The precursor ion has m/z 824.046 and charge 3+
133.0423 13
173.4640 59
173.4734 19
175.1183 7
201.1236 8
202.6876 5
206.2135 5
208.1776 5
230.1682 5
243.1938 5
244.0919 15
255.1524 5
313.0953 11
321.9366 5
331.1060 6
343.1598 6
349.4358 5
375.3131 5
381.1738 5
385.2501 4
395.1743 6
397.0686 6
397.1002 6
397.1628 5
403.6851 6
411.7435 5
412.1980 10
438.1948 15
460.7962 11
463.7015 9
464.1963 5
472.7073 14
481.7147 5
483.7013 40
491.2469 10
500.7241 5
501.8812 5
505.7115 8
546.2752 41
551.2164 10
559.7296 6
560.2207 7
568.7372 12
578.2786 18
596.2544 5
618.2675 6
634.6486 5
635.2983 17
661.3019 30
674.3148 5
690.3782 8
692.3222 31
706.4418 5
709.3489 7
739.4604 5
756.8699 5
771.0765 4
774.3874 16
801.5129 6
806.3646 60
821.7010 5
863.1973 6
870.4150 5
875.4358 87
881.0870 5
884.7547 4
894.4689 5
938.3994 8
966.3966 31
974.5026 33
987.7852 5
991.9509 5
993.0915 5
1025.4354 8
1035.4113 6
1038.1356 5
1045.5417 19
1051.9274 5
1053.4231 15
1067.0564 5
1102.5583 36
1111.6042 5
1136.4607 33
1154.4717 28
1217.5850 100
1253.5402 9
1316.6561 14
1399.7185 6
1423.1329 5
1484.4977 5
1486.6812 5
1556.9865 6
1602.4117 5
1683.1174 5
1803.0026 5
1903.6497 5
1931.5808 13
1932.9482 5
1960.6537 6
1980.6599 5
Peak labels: y1 +R at 175.1183 | y4 +ANW at 546.2752 | y5 +D at 661.3019 | y6 +I at 774.3874 | y7 +T at 875.4358 | y8 +V at 974.5026 | y9 +A at 1045.5417 | y10 +G at 1102.5583 | y11 +N(deam) at 1217.5850 | y12 +V at 1316.6561 | y13^2 +T at 709.3489 | b2 +(tmt)-C(cam)T at 491.2469 | b3 +S at 578.2786 | b4 +G at 635.2983 | b5 +G at 692.3222 | b6 +N at 806.3646 | b7 +C(cam) at 966.3966 | b8 +S at 1053.4231 | b9 +T at 1154.4717 | b10 +V at 1253.5402 | b5-18 at 674.3148 | b8-18 at 1035.4113 | b9-18 at 1136.4607 | a7 at 938.3994 | a8 at 1025.4354 | int(TV) at 201.1236 | int(N(deam)GA) at 244.0919 | int(VN(deam)GA) at 343.1598 | Imm-C(cam) at 133.0423 | tag ion at 230.1682
Top candidate: (tmt)-C(cam)TSGGNC(cam)STVN(deam)GAVTIDANWR - confident
Intensity explained: 58%; Backbone bonds with an ion: 17 of 20; Source protein: Glucanase (CTHT_0031000, G0S477); Residues: 37-57; Species: Chaetomium thermophilum; Order not shown by the fragments: C1-T2, A18-W20

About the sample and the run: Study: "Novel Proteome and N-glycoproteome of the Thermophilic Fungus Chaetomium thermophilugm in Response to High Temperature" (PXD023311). The analysed material came from Thermochaetoides thermophila. Conditions of this sample: strain: CGMCC 3.17990; material: mycelium; medium: CCM medium; time: 3 days growth; temperature: 30, 50 and 55 °C mixed in one TMT set; fraction: 14. Digestion enzyme: trypsin. Run on Q Exactive Plus, fragmented with HCD.